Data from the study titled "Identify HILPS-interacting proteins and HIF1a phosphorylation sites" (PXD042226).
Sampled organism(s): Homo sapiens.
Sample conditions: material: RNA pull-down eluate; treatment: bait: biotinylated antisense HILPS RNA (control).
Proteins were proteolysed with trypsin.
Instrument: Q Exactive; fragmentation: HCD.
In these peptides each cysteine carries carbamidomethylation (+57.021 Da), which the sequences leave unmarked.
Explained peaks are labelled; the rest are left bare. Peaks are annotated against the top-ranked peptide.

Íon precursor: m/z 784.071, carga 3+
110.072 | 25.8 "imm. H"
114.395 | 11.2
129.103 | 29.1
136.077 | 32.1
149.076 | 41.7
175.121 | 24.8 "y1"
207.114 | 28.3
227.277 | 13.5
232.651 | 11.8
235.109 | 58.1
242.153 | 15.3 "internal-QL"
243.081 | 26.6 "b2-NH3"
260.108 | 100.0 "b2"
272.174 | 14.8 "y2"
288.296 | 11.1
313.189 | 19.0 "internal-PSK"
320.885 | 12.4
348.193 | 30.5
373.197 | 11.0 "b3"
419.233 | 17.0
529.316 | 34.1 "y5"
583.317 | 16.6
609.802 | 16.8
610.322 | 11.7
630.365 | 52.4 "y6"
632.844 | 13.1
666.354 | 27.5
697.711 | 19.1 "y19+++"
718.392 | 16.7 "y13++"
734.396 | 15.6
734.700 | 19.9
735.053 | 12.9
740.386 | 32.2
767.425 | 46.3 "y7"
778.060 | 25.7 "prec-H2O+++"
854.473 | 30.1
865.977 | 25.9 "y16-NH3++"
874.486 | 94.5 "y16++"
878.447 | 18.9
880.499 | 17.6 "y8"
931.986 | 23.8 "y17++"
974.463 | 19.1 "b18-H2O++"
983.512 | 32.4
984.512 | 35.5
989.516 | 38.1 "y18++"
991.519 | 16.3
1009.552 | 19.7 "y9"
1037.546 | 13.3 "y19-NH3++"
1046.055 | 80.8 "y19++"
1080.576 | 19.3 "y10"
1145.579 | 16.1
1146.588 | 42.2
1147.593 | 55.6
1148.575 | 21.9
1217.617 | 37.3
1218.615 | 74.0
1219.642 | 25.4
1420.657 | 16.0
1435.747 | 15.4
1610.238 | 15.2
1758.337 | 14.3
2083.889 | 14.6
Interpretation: MQLDN(deam)PSKVQQAELHTGSLPR (firm)
Modified residues: deamidation on N5; Formula: C99H164N30O34S; Calculated mass: 2349.1747 Da; Bond coverage: 13 of 20; Protein: Acetyl-CoA carboxylase 1 (ACACA, Q13085); Residues: 818-838; Species: Homo sapiens; Measured neutral mass: 2349.191 Da; Order taken from the database: M1-Q2, P6-K8, V9-Q11, G17-L19